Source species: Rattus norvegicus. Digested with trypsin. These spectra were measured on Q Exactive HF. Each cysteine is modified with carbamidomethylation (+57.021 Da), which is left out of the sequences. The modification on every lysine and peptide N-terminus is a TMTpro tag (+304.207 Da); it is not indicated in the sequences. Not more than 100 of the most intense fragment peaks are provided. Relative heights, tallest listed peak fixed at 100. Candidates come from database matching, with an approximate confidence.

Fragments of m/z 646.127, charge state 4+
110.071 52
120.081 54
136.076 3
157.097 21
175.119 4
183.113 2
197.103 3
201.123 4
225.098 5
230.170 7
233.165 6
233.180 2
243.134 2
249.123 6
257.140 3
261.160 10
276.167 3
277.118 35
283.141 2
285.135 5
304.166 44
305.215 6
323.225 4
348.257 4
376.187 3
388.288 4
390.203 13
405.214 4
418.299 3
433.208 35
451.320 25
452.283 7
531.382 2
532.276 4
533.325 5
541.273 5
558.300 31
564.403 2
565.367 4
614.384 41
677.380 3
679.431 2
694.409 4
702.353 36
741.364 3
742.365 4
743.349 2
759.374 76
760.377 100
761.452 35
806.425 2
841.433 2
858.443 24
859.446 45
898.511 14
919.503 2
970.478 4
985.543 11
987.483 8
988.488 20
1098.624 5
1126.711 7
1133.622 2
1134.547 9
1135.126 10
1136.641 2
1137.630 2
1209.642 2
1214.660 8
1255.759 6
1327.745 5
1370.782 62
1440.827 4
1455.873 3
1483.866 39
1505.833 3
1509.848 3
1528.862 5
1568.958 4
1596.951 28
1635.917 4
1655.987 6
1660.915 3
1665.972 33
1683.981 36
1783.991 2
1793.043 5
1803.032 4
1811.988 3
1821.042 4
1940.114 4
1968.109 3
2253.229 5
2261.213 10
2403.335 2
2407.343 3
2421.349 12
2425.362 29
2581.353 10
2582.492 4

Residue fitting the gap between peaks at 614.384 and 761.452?
Taking the difference yields 147.068, in agreement with phenylalanine (F), residue mass 147.068.

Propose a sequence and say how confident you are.
FIEKEDLLSHFYK - 0.99

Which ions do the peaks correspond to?
1370.782 is b6, 120.081 is Imm-F, 110.071 is Imm-H, 614.384 is y2, 1483.866 is b7, 1683.981 is b9, 761.452 is y3, 1665.972 is b9-H2O, 1596.951 is b8, 451.320 is y1, 898.511 is y4, 985.543 is y5, 1126.711 is b4, 452.283 is b1, 1655.987 is a9, 305.215 is whole tag, 1255.759 is b5, 1098.624 is y6, 1793.043 is a10, 565.367 is b2, 694.409 is b3, 1803.032 is b10-H2O, 1568.958 is a8, 1821.042 is b10, 1940.114 is a11, 1968.109 is b11, 677.380 is b6-NH3++, 1455.873 is a7, 136.076 is Imm-Y, 806.425 is int. EKED

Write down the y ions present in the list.
y1, y2, y3, y4, y5 and y6.

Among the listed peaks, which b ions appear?
b1, b2, b3, b4, b5, b6, b7, b8, b9, b10 and b11.

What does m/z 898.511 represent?
The peak at m/z 898.511 comes from y4, that is, the last 4 residues (HFYK), charge 1+.